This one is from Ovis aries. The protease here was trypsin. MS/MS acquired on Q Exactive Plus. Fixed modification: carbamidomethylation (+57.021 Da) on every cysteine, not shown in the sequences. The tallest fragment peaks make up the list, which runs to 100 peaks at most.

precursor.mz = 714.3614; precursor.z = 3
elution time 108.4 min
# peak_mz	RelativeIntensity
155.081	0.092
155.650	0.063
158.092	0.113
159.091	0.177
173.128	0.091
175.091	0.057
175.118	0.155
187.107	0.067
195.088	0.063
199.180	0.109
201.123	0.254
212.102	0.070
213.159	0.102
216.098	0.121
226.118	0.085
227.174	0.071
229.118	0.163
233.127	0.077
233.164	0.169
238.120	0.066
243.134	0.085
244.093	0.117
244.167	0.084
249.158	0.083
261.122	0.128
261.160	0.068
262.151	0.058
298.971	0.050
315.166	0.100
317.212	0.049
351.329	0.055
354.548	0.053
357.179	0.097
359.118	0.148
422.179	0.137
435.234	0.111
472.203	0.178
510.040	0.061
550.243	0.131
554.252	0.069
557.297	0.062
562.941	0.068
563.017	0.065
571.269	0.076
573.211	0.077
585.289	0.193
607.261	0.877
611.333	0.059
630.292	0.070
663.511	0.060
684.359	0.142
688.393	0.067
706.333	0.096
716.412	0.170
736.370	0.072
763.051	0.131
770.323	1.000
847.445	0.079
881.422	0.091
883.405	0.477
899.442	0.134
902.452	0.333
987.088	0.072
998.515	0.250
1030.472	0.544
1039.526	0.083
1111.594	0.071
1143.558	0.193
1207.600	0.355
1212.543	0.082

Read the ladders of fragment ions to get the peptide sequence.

The precursor's neutral mass is 2140.062 Da, given m/z 714.3614 and charge 3+.

y ladder from the C-terminus, baseline water + proton = 19.018:
y1 175.118: +156.100 = R
y2 262.151: +87.033 = S
y3 422.179: +160.028 = C(+57.02)
y4 550.243: +128.064 = Q
y5 607.261: +57.018 = G
y6 770.323: +163.062 = Y
y7 883.405: +113.082 = L/I
y8 1030.472: +147.067 = F
y9 1143.558: +113.086 = L/I
Intact peptide (MH+) less the final y ion: 997.51 = an unread stretch

Beginning at a proton (1.007), read the b ions from the N-terminus:
b2 229.118: +228.111 = maybe D + L/I, or E + V, or M + P; order not shown
b3 357.179: +128.061 = Q
b4 472.203: +115.024 = D
b5 585.289: +113.086 = L/I
b6 684.359: +99.070 = V
b8 899.442: +215.083 = maybe N + T, or Q + S; order not shown
b9 998.515: +99.073 = V
b10 1111.594: +113.079 = L/I

Reading, N- to C-terminus: [gap 228.111]QDLV[gap 215.083]VLFLYGQCSR (unresolved stretches are given as masses). Each L may be isoleucine.

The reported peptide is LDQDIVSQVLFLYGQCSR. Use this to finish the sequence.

228.111 = LD (calculated 228.111)
215.083 = SQ (calculated 215.091)
The peptide's calculated mass is 2140.062 Da.

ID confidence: 99%
Fragment matches: y(1)-NH3 at 158.092, y(1) at 175.118, VS internal at 187.107, a(2) at 201.123, IV internal at 213.159, SQ internal at 216.098, b(2) at 229.118, LF-CO internal at 233.164, DQ internal at 244.093, LF internal at 261.160, y(2) at 262.151, VSQ internal at 315.166, b(3) at 357.179, DQD internal at 359.118, y(3) at 422.179, b(4) at 472.203, y(4) at 550.243, b(5) at 585.289, y(5) at 607.261, b(6) at 684.359, y(6) at 770.323, b(8)-H2O at 881.422, y(7) at 883.405, b(8) at 899.442, b(9) at 998.515, y(8) at 1030.472, b(10) at 1111.594, y(9) at 1143.558